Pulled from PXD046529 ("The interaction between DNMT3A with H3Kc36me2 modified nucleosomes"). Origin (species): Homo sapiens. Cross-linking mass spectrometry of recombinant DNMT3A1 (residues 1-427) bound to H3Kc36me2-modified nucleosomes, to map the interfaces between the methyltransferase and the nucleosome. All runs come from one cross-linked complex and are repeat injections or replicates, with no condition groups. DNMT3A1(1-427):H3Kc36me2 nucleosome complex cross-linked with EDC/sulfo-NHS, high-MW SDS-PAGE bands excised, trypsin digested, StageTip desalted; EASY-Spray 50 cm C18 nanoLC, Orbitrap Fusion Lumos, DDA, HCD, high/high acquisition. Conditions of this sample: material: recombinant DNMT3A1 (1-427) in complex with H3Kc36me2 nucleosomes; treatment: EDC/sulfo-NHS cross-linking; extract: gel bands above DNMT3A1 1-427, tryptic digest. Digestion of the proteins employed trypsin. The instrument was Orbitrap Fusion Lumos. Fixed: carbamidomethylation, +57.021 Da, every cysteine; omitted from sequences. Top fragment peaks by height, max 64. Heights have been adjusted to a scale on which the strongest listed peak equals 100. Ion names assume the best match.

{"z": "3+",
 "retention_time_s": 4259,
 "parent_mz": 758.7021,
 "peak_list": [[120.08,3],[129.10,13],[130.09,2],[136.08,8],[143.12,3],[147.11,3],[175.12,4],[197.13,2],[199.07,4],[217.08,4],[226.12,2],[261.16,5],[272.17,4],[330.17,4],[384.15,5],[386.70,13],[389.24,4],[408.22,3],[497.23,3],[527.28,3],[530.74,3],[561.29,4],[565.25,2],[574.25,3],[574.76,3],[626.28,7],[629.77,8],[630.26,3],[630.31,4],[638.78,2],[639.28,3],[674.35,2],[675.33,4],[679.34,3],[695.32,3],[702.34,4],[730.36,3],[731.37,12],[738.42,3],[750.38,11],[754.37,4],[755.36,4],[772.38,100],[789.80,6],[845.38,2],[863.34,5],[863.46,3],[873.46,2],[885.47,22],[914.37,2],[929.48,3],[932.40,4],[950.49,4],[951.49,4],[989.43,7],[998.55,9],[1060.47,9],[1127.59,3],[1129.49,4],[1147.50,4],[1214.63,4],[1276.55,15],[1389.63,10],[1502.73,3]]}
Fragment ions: y1 = 147.11, y3 = 389.24, y5 = 561.29, y6 = 675.33, y7 = 772.38, y7^2 = 386.70, y8 = 885.47, y9 = 998.55, y10 = 1127.59, y11 = 1214.63, b7 = 730.36, b8 = 845.38, b9 = 932.40, b10 = 989.43, b11 = 1060.47, b11^2 = 530.74, b12 = 1147.50, b12^2 = 574.25, b13 = 1276.55, b13^2 = 638.78, b14 = 1389.63, b14^2 = 695.32, b15 = 1502.73, y1-H2O = 129.10, y1-NH3 = 130.09, y7-H2O = 754.37, y7-NH3 = 755.36, b12-H2O = 1129.49, b12-H2O^2 = 565.25, b13-H2O^2 = 629.77, b13-NH3^2 = 630.26, int(SE-H2O) = 199.07, int(SE) = 217.08, int(SEL) = 330.17, int(PNGD) = 384.15, int(PNGDL) = 497.23, int(PNGDLE) = 626.28, b12^2 M+1 = 574.76, b13^2 M+1 = 639.28
Candidate: KSPSMAQDSGASELLPNGDLEK (confidence 0.99)
PTMs: none
Monoisotopic mass: 2273.0845 Da
Error: -0.0 ppm
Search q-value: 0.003
Protein's organism: Homo sapiens
Cleavage: one end was not made by the enzyme
Order taken from the database: K1-Q7, G18-D19, L20-E21